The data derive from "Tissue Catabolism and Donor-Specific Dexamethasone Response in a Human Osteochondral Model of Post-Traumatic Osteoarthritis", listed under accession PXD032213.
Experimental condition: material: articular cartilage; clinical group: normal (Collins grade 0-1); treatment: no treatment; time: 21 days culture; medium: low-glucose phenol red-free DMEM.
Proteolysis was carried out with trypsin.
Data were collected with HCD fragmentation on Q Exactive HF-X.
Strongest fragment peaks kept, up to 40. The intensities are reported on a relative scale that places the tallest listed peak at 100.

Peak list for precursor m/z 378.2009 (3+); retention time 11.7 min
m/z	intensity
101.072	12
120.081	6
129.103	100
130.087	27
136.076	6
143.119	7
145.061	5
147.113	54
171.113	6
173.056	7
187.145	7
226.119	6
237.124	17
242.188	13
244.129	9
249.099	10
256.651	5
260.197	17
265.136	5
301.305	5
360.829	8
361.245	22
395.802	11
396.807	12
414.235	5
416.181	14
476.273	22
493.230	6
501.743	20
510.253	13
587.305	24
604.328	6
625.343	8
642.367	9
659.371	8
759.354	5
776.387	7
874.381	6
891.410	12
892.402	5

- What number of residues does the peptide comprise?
  It has 10 residues.

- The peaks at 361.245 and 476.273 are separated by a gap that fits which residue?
  Observed 115.028, residue mass 115.027, matched to aspartate (D).

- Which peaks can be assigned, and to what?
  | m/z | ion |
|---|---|
| 147.113 | y1 |
| 260.197 | y2 |
| 361.245 | y3 |
| 476.273 | y4 |
| 604.328 | y5 |
| 776.387 | y7 |
| 891.410 | y8 |
| 510.253 | y9^2 |
| 242.188 | b2 |
| 414.235 | b4 |
| 265.136 | b5^2 |
| 129.103 | y1-H2O |
| 130.087 | y1-NH3 |
| 587.305 | y5-NH3 |
| 759.354 | y7-NH3 |
| 874.381 | y8-NH3 |
| 501.743 | y9-NH3^2 |
| 145.061 | internal N(deam)G-CO |
| 173.056 | internal N(deam)G |
| 244.129 | internal KN(deam) |
| 416.181 | internal KN(deam)GD |
| 101.072 | imm. Q |

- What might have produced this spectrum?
  IKN(deam)GDQDTLK (high)

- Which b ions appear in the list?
  b2, b4 and b5.

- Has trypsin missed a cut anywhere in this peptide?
  Cleavage was missed after K2, for a total of 1.